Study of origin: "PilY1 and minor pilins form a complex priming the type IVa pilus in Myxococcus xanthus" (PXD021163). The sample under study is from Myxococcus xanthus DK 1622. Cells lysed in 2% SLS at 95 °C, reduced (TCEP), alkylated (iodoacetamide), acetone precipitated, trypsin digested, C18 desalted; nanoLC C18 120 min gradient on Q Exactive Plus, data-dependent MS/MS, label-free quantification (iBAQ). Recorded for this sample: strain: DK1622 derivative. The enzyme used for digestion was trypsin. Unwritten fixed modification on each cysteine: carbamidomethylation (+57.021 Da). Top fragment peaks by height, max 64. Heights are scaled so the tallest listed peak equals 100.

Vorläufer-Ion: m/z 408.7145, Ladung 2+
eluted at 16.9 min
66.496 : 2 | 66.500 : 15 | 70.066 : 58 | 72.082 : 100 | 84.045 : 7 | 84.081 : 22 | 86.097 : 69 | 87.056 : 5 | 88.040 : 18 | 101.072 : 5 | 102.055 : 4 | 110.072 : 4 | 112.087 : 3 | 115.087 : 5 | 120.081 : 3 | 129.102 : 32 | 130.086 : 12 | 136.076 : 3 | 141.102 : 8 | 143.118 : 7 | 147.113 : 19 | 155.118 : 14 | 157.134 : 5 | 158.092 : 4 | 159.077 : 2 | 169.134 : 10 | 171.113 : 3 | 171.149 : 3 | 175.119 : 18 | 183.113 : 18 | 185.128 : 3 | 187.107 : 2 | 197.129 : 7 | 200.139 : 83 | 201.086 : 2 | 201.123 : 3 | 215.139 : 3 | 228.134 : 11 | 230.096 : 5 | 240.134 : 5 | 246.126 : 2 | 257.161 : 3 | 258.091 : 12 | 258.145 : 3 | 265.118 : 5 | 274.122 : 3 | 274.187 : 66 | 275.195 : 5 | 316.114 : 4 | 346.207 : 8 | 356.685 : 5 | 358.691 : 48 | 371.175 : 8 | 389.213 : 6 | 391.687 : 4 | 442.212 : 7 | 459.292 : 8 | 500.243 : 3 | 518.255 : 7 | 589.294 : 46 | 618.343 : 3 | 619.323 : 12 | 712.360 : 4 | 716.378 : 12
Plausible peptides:
1) NIAEDVR - 0.99
Modifications: none
Share of listed intensity explained: 53%
Bond coverage: 5 of 6
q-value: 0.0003
Measured neutral mass: 815.414 Da
Peak identities: imm V 72.082 | imm E-H2O 84.045 | imm L/I 86.097 | a(1) 87.056 | imm D 88.040 | imm E 102.055 | imm R-NH3 112.087 | internal-IA-CO 157.134 | y(1)-NH3 158.092 | y(1) 175.119 | internal-IA 185.128 | a(2) 200.139 | internal-AE 201.086 | b(2) 228.134 | y(2)-NH3 257.161 | y(2) 274.187 | internal-AED 316.114 | y(3) 389.213 | y(4)-H2O 500.243 | y(4) 518.255 | y(5) 589.294